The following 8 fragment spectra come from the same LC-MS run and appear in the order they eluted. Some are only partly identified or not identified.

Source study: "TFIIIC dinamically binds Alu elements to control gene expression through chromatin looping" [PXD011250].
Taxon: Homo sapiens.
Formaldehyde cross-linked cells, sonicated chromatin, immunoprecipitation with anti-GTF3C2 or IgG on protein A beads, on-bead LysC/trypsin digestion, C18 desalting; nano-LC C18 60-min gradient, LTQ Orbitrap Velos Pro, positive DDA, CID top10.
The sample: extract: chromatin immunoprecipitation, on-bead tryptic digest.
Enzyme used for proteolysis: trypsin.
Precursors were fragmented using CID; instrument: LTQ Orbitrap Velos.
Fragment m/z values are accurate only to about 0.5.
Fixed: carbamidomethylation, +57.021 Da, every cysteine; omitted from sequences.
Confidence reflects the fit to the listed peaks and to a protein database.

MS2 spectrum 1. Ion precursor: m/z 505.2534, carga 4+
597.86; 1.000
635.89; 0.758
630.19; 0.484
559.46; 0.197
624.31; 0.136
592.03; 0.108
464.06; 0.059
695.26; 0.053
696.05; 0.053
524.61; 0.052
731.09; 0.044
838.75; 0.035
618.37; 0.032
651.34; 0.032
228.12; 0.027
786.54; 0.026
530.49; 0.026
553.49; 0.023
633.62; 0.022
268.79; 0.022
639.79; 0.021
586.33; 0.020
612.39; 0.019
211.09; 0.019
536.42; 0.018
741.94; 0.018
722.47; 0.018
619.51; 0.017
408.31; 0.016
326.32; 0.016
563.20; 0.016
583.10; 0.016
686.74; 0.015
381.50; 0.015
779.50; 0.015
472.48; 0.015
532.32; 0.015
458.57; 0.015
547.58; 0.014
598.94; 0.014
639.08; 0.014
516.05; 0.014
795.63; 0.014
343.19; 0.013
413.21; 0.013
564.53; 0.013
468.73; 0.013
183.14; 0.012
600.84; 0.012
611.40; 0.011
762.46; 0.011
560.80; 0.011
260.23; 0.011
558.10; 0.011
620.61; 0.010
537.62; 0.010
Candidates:
#1 LNDSQAPKADAQQN(deam)KFNK (very likely)
Explained intensity: 63%
Interpreted peaks:
228.12: b2
268.79: y4^2+
464.06: y12^3+
559.46: y15^3+
592.03: y16-H2O^3+ or y16-NH3^3+
597.86: y16^3+
635.89: y17^3+
651.34: y5
695.26: y12^2+
731.09: y13^2+
838.75: y15^2+

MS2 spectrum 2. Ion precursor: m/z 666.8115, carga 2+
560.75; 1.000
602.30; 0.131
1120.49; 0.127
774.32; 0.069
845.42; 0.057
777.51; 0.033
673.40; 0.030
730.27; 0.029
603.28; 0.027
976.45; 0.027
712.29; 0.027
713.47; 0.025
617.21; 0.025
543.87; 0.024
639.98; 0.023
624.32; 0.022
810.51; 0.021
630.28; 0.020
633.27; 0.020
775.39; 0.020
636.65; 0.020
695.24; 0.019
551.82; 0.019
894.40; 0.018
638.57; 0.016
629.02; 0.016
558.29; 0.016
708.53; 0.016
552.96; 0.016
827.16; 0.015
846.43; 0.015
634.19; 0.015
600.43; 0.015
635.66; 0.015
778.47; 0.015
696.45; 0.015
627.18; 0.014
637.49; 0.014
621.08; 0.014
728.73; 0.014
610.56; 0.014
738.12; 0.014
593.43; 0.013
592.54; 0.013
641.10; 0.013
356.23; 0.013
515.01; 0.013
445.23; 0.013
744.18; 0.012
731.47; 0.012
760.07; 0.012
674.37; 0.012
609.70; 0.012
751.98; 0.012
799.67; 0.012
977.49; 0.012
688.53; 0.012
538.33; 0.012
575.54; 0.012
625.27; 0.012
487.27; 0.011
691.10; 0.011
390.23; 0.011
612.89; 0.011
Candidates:
#1 INQMATAPDSQR as its M+1 isotope (likely)
Interpreted peaks:
543.87: y10-H2O^2+
602.30: y5
603.28: y5 isotope
673.40: y6
674.37: y6 isotope
712.29: b7-H2O
730.27: b7
774.32: y7
775.39: y7 isotope
810.51: b8-NH3
845.42: y8
846.43: y8 isotope
976.45: y9
977.49: y9 isotope

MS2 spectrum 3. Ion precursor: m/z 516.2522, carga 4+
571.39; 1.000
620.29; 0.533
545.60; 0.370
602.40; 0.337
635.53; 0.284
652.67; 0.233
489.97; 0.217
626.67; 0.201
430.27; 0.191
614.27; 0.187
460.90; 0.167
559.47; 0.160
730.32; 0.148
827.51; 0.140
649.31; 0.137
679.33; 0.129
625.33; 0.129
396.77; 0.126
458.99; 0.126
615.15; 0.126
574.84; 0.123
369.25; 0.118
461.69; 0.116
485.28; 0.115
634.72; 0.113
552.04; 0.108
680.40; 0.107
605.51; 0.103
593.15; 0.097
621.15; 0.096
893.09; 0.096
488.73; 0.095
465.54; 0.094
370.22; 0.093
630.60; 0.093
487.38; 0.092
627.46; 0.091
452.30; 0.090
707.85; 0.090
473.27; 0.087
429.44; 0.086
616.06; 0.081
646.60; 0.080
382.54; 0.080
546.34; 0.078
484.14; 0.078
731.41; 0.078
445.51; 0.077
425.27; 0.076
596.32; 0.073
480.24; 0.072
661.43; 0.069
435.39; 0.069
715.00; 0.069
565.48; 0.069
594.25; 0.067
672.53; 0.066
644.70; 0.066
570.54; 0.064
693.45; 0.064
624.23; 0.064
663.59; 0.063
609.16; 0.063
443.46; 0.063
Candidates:
#1 IHNAENIQPGEQ(deam)KYEYK (long shot)
#2 IHNAENIQ(deam)PGEQKYEYK (long shot)
#3 IHNAEN(deam)IQPGEQKYEYK (long shot)
Interpreted peaks (top candidate):
396.77: b7^2+
460.90: b8^2+
565.48: b5
571.39: y9^2+
602.40: y4 or b11^2+
679.33: b6
730.32: y5
731.41: y5 isotope

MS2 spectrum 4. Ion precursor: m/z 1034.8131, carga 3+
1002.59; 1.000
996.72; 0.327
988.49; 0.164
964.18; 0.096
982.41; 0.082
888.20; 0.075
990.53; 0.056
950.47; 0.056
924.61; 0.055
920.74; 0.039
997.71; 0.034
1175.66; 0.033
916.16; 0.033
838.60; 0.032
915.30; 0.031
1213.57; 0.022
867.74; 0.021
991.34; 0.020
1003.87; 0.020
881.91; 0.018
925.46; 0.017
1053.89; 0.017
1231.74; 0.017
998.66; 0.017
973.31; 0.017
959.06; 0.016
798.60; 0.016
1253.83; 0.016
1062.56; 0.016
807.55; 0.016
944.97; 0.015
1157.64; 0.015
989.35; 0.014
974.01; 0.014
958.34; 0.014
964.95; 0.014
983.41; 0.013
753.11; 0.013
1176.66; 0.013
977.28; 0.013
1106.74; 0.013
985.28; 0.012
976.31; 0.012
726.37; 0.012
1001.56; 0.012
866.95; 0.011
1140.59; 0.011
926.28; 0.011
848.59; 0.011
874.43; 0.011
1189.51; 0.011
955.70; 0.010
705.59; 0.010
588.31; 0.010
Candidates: unidentified

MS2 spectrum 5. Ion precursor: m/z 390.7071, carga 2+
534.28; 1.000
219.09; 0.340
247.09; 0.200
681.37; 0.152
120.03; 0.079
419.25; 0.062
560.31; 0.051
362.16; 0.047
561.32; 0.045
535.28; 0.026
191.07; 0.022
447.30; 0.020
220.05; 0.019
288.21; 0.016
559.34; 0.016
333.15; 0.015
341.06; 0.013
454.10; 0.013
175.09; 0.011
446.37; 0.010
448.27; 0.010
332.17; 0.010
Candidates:
#1 FVSISDL (toss-up)
Interpreted peaks:
219.09: a2
247.09: y2 or b2
419.25: a4
534.28: y5
535.28: y5 isotope

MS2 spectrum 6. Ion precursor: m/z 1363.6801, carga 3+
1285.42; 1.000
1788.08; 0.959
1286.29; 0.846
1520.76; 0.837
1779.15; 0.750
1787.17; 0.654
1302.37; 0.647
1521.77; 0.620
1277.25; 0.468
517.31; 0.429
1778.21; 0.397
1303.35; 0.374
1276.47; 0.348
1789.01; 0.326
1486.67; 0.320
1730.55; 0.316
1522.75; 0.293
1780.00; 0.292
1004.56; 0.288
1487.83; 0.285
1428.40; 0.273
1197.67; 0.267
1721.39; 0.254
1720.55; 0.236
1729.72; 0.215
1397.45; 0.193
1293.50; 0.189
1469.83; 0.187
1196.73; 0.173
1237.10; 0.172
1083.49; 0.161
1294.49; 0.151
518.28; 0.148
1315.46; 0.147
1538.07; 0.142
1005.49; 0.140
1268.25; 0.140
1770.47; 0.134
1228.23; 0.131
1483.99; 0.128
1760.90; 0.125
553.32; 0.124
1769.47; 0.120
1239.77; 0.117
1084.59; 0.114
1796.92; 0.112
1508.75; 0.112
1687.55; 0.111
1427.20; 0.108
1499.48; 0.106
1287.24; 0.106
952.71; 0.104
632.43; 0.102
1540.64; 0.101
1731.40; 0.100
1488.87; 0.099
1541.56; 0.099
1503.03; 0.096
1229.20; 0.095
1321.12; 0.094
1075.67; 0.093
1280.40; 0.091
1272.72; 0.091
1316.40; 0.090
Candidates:
#1 EQQNAFYEILHLPNLTEEQRN(deam)GFIQSLKDDPSVSK (likely)
#2 EQQNAFYEILHLPNLTEEQR(cit)NGFIQSLKDDPSVSK (long shot)
Interpreted peaks (top candidate):
517.31: y5
518.28: y5 isotope
632.43: y6
1075.67: y10
1196.73: y21^2+
1285.42: b21^2+
1302.37: y23^2+
1427.20: y25^2+
1483.99: y26^2+
1486.67: b12
1487.83: b12 isotope
1520.76: y14
1521.77: y14 isotope
1540.64: y27^2+
1720.55: b29-H2O^2+
1729.72: b29^2+
1787.17: b30^2+

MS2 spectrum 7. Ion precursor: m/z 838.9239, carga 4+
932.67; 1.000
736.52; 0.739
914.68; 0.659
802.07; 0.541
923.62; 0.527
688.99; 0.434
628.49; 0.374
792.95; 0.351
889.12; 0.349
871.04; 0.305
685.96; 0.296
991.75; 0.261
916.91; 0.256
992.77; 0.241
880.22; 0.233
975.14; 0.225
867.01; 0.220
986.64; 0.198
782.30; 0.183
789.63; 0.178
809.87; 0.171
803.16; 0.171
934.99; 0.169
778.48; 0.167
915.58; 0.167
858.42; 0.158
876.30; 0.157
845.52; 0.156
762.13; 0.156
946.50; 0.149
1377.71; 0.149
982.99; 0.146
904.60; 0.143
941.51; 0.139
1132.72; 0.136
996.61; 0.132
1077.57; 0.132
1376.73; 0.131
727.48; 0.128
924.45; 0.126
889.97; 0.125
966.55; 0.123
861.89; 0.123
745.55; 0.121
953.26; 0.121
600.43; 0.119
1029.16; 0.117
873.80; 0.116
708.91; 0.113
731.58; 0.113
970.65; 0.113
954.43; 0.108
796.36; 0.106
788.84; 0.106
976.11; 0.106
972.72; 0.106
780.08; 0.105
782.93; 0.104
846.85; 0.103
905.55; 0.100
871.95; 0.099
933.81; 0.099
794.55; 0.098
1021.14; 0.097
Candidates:
#1 AFAMIIDKLEEDISSSMTN(deam)STAASRPPVTLR (toss-up)
Interpreted peaks:
628.49: y12^2+
688.99: b12^2+
736.52: y14^2+
745.55: b13^2+
802.07: y15^2+
845.52: y16^2+
889.12: y17^2+
923.62: b26^3+ or y18-H2O^2+
932.67: y18^2+
941.51: b17^2+
996.61: y9
1132.72: b10
1376.73: b12

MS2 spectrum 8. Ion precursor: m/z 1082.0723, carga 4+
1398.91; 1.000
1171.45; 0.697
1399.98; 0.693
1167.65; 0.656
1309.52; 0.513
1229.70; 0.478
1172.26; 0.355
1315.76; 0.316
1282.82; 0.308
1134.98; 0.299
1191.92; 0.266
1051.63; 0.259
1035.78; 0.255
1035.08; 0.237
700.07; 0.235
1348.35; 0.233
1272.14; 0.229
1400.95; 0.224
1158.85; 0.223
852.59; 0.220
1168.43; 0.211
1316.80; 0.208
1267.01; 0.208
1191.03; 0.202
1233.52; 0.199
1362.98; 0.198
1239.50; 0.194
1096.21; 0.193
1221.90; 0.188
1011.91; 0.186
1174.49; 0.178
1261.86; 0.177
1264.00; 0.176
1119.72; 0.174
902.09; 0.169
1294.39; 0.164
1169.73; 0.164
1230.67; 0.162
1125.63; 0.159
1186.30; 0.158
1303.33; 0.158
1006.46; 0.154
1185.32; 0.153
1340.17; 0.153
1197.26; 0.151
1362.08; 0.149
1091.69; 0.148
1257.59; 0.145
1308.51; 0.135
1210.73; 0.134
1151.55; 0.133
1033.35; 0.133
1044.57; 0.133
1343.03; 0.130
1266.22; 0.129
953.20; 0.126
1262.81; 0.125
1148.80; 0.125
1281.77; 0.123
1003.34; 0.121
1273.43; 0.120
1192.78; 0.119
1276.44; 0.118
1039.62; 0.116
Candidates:
#1 VALVEQDAPMAPGRS(ph)PLATTVMDFIHVPILPLNHALLAAR (long shot)
#2 SPQPARPGSAAVPGAAFAPIPRSPLPAGPSSCTSPRSPLPAPPR (long shot)
Interpreted peaks (top candidate):
1125.63: b11
1158.85: b22^2+
1171.45: y21^2+
1221.90: y22^2+
1229.70: y34^3+
1398.91: y13
1399.98: y13 isotope